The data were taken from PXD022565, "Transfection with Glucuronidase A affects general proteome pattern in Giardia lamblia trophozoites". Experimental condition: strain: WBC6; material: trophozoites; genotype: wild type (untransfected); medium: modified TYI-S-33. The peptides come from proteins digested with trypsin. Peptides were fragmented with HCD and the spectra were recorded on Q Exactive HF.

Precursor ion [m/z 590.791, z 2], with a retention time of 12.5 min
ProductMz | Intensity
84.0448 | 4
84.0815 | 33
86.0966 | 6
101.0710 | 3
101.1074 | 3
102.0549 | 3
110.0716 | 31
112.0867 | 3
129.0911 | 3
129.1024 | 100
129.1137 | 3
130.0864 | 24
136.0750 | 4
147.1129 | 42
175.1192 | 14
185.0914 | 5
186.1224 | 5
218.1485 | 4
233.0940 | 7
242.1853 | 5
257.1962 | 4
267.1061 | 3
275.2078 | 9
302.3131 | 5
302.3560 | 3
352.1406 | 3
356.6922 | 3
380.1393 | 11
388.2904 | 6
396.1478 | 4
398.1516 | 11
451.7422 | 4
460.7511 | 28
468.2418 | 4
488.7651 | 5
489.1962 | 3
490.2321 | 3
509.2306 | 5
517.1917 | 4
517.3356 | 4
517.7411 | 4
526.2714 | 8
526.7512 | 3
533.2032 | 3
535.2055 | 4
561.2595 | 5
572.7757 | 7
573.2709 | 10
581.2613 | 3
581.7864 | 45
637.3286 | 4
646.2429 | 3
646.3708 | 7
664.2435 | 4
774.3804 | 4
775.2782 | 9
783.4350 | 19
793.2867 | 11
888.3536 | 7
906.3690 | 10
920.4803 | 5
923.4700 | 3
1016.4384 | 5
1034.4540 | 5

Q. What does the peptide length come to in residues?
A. A total of 9 residues.

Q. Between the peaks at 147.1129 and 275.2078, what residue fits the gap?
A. The distance between the peaks is 128.0949, which fits the residue mass of lysine (K), 128.0950.

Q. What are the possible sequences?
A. EMHHEELKK
Certainty: confident

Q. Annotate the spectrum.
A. 147.11: y1 | 275.21: y2 | 388.29: y3 | 517.34: y4 | 646.37: y5 | 783.44: y6 | 920.48: y7 | 460.75: y7^2 | 526.27: y8^2 | 398.15: b3 | 535.21: b4 | 664.24: b5 | 793.29: b6 | 906.37: b7 | 1034.45: b8 | 517.74: b8^2 | 129.10: y1-H2O | 130.09: y1-NH3 | 257.20: y2-H2O | 451.74: y7-H2O^2 | 380.14: b3-H2O | 517.19: b4-H2O | 646.24: b5-H2O | 775.28: b6-H2O | 888.35: b7-H2O | 509.23: b8-NH3^2 | 102.05: a1 | 233.09: a2 | 581.79: precursor-H2O^2 | 242.19: internal LK | 267.11: internal HE | 396.15: internal HEE | 84.04: immonium E-H2O | 84.08: immonium K-NH3 | 86.10: immonium L/I | 101.11: immonium K | 110.07: immonium H

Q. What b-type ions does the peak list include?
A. b3, b4, b5, b6, b7 and b8.

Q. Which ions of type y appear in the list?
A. y1, y2, y3, y4, y5, y6, y7 and y8.

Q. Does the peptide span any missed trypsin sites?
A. No cut occurred after K8, so the count is 1.